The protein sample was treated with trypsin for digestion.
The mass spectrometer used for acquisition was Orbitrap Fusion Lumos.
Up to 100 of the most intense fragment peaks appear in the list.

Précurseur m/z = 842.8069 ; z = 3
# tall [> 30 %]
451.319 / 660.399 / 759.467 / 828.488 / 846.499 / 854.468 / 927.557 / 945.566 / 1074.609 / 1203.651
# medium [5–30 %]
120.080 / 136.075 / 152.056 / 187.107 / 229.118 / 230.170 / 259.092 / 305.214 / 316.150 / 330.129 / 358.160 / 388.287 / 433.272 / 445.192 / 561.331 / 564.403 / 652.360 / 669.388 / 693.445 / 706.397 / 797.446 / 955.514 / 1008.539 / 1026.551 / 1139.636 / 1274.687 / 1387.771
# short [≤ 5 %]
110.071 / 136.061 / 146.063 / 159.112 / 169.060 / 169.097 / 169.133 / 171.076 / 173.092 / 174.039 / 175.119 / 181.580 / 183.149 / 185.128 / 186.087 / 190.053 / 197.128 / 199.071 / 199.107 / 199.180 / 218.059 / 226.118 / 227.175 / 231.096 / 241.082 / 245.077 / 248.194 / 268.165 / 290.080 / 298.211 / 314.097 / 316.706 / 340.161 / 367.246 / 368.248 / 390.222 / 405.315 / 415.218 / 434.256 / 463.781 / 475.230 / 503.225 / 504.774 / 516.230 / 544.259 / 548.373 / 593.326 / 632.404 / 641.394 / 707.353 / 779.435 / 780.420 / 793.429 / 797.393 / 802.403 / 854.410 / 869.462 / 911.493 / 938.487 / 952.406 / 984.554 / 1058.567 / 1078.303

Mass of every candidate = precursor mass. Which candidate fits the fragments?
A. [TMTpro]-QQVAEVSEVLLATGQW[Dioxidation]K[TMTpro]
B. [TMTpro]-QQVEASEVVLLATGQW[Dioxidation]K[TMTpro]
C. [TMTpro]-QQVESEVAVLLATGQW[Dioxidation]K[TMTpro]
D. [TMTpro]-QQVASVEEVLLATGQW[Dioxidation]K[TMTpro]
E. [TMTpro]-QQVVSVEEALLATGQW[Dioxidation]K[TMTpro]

E, i.e. [TMTpro]-QQVVSVEEALLATGQW[Dioxidation]K[TMTpro]. Totals of matched b and y ions: 12 for A, 12 for B, 12 for C, 12 for D and 17 for E.

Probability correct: 0.90
Annotation: {"159.112": "internal VS-28", "169.097": "internal VS-18", "173.092": "internal AT", "185.128": "internal AL", "186.087": "internal GQ", "187.107": "internal VS", "199.180": "internal LL-28", "227.175": "internal LL", "229.118": "internal VE", "231.096": "internal EE-28", "241.082": "internal EE-18", "259.092": "internal EE", "298.211": "internal ALL", "305.214": "cleaved tag", "316.150": "internal SVE", "330.129": "internal EEA", "358.160": "internal VEE", "415.218": "internal VSVE", "433.272": "b1", "445.192": "internal SVEE", "451.319": "y1", "504.774": "y6-18^2+", "561.331": "b2", "632.404": "a3", "652.360": "y2-17", "660.399": "b3", "669.388": "y2", "759.467": "b4", "779.435": "y3-18", "780.420": "y3-17", "797.446": "y3", "828.488": "b5-18", "846.499": "b5", "854.468": "y4", "927.557": "b6-18", "938.487": "y5-17", "945.566": "b6", "955.514": "y5", "1008.539": "y6-18", "1026.551": "y6", "1074.609": "b7", "1139.636": "y7", "1203.651": "b8", "1274.687": "b9", "1387.771": "b10"}